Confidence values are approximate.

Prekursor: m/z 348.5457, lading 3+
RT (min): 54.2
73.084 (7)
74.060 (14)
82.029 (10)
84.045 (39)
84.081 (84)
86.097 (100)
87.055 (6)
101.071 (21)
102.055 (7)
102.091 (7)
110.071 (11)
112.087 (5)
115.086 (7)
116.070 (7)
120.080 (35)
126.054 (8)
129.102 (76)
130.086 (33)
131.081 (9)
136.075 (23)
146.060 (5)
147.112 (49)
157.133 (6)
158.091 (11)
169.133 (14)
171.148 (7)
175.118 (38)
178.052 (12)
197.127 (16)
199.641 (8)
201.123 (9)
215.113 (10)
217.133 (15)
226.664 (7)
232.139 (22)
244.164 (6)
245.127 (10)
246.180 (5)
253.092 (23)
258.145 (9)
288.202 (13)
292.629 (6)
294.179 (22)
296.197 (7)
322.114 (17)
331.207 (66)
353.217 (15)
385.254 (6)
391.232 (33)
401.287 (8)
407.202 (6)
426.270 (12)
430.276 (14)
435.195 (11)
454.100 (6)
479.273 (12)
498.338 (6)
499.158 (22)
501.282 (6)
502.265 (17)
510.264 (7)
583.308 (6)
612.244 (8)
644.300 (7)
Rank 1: TKPVVQPFK
Reliability: firm, 98%
Modifications: none | Formula: C50H82N12O12 | Precursor error: -2.1 ppm | Cleavages seen: 4 of 8 | Organism: Saccharomyces cerevisiae | Order not shown by the fragments: T1-V4, V5-Q6
Peaks accounted for:
y1++ 74.06
imm Q-NH3 84.05
imm K-NH3 84.08
imm Q 101.07
imm F 120.08
y1-H2O+ 129.10
y1-NH3+ 130.09
y1+ 147.11
y2+ 294.18
y3+ 391.23
b4+ 426.27
y4-H2O+ 501.28
y4-NH3+ 502.27

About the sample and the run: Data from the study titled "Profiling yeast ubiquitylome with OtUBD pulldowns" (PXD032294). Origin (species): Saccharomyces cerevisiae. Recorded for this sample: material: whole cell lysate, affinity pulldown eluate; medium: YPD; time: mid-exponential phase. Cleavage enzyme: trypsin. Acquisition instrument: Q Exactive.